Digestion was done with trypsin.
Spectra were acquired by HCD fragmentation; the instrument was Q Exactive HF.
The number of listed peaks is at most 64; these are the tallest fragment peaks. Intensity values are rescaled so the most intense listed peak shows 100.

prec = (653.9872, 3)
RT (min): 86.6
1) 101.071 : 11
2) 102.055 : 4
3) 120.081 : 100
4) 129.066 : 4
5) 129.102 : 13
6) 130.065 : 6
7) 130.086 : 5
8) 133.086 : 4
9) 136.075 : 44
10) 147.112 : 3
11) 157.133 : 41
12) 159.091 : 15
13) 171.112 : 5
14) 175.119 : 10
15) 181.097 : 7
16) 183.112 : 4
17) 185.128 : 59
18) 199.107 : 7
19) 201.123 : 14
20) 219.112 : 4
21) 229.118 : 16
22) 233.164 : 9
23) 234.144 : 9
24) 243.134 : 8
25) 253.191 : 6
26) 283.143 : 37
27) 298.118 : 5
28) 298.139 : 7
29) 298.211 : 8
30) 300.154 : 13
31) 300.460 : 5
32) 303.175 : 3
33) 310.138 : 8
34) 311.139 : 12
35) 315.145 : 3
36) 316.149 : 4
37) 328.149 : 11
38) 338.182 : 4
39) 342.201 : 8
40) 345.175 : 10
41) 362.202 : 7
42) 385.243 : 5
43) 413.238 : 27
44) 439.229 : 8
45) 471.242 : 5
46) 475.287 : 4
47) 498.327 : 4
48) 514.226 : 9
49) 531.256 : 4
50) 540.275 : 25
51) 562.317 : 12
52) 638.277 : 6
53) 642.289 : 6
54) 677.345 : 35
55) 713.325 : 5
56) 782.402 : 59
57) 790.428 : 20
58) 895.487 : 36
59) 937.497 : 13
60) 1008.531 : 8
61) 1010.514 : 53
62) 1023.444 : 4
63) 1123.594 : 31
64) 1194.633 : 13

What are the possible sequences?
FYPTEWQAFIDSLQSK, 0.99

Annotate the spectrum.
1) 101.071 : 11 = imm(Q)
2) 102.055 : 4 = imm(E)
3) 120.081 : 100 = imm(F)
4) 129.066 : 4 = none
5) 129.102 : 13 = y1-H2O
6) 130.065 : 6 = none
7) 130.086 : 5 = y1-NH3
8) 133.086 : 4 = none
9) 136.075 : 44 = imm(Y)
10) 147.112 : 3 = y1
11) 157.133 : 41 = none
12) 159.091 : 15 = imm(W)
13) 171.112 : 5 = none
14) 175.119 : 10 = none
15) 181.097 : 7 = none
16) 183.112 : 4 = none
17) 185.128 : 59 = none
18) 199.107 : 7 = none
19) 201.123 : 14 = none
20) 219.112 : 4 = none
21) 229.118 : 16 = none
22) 233.164 : 9 = none
23) 234.144 : 9 = y2
24) 243.134 : 8 = none
25) 253.191 : 6 = none
26) 283.143 : 37 = a2
27) 298.118 : 5 = none
28) 298.139 : 7 = internal IDS-H2O
29) 298.211 : 8 = none
30) 300.154 : 13 = none
31) 300.460 : 5 = none
32) 303.175 : 3 = none
33) 310.138 : 8 = internal PTE-H2O
34) 311.139 : 12 = b2
35) 315.145 : 3 = none
36) 316.149 : 4 = internal IDS
37) 328.149 : 11 = internal PTE
38) 338.182 : 4 = none
39) 342.201 : 8 = none
40) 345.175 : 10 = y3-NH3
41) 362.202 : 7 = y3
42) 385.243 : 5 = none
43) 413.238 : 27 = none
44) 439.229 : 8 = none
45) 471.242 : 5 = none
46) 475.287 : 4 = y4
47) 498.327 : 4 = none
48) 514.226 : 9 = internal PTEW
49) 531.256 : 4 = none
50) 540.275 : 25 = none
51) 562.317 : 12 = y5
52) 638.277 : 6 = b5
53) 642.289 : 6 = internal PTEWQ
54) 677.345 : 35 = y6
55) 713.325 : 5 = internal PTEWQA
56) 782.402 : 59 = none
57) 790.428 : 20 = y7
58) 895.487 : 36 = none
59) 937.497 : 13 = y8
60) 1008.531 : 8 = y9
61) 1010.514 : 53 = none
62) 1023.444 : 4 = b8
63) 1123.594 : 31 = none
64) 1194.633 : 13 = none
Looks chimeric with: LALDIEITTYR (2+, m/z 654.36): 175.119: y1, 185.128: b2, 298.211: b3, 338.182: y2, 413.238: b4, 439.229: y3, 540.275: y4, 782.402: y6, 895.487: y7, 1010.514: y8, 1123.594: y9, 1194.633: y10